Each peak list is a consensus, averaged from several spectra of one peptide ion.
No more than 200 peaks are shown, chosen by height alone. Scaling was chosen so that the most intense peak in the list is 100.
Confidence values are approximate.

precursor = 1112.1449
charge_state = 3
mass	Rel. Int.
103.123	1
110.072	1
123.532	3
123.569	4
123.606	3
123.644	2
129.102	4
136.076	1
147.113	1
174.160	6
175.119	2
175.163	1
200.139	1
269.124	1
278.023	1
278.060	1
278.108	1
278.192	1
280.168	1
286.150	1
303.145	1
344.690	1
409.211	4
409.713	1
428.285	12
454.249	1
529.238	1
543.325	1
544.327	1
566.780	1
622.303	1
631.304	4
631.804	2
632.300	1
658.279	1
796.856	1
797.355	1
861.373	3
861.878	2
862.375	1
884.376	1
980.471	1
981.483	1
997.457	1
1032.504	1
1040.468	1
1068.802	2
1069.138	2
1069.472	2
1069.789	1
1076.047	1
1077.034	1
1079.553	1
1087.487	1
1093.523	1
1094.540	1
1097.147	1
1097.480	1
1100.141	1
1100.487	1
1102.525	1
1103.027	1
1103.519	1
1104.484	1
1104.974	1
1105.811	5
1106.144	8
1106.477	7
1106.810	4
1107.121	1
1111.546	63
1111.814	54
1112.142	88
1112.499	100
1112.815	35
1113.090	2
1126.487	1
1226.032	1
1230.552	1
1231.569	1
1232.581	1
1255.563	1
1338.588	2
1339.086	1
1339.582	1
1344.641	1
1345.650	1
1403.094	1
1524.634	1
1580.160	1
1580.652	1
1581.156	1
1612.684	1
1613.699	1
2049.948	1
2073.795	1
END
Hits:
#1 ERN[Deamidated]EEPEIEEEIDESEDETVDEERVER (prob. 0.90)
Formula: C133H208N36O64
Intensity explained: 26%
Protein: Cell division protein DamX (damX, P11557)
Protein positions: 60-86
Species: Escherichia coli
Ion assignments: y1 175.119, y4^2 280.168, y5^2 344.690, y6^2 409.211, y9^2 566.780, y10^2 631.304, y13^2 796.856, y14^2 861.373, y18^2 1104.484, y22^2 1338.588, y23^2 1403.094, y26^3 1069.138, b2 286.150, b17 2073.795, y10-18^2 622.303, b2-17 269.124, precursor^3 1112.142, y6^2+i 409.713, y10^2+i 631.804, y10^2+2i 632.300, y13^2+i 797.355, y14^2+i 861.878, y14^2+2i 862.375, y26^3+i 1069.472, y26^3+2i 1069.789, y18^2+i 1104.974, y22^2+i 1339.086, y22^2+2i 1339.582

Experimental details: The origin of the sample is Escherichia coli. Peptides were fragmented with HCD.